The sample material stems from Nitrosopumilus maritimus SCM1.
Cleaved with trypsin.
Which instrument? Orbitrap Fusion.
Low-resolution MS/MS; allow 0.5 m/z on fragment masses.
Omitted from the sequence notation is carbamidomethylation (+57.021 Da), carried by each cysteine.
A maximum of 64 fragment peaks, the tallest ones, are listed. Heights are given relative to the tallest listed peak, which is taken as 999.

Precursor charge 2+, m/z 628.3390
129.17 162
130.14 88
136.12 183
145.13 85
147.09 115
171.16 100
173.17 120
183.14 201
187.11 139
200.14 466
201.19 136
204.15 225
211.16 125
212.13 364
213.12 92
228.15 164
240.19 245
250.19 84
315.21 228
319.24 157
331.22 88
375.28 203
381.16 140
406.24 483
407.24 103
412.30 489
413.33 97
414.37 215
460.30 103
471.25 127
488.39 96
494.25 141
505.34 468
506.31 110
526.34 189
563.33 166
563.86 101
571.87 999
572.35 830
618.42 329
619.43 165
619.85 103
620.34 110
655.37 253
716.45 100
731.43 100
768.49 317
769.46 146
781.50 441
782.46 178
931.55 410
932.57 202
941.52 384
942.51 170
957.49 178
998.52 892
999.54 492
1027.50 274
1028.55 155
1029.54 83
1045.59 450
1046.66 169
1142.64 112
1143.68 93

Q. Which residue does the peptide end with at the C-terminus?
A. Lysine, K.

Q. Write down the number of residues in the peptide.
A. Number of residues: 11.

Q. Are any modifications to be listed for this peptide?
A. No modification to report.

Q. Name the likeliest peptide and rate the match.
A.
1. IPNYLENPPAK: 99%

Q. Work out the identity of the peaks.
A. 571.87 -> y10++; 412.30 -> y4; 200.14 -> y2-H2O; 1045.59 -> y9; 931.55 -> y8; 941.52 -> b8; 768.49 -> y7; 655.37 -> y6; 315.21 -> y3; 932.57 -> y8 isotope; 183.14 -> a2; 526.34 -> y5; 136.12 -> imm(Y); 942.51 -> b8 isotope; 1046.66 -> y9 isotope; 129.17 -> y1-H2O; 769.46 -> y7 isotope; 471.25 -> b4-NH3; 211.16 -> b2; 147.09 -> y1; 1142.64 -> y10; 460.30 -> a4; 413.33 -> y4 isotope; 488.39 -> b4; 1143.68 -> y10 isotope

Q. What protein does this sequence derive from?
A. Pyruvate ferredoxin/flavodoxin oxidoreductase, beta subunit (Nmar_0414, A9A5B1), residues 288 to 298.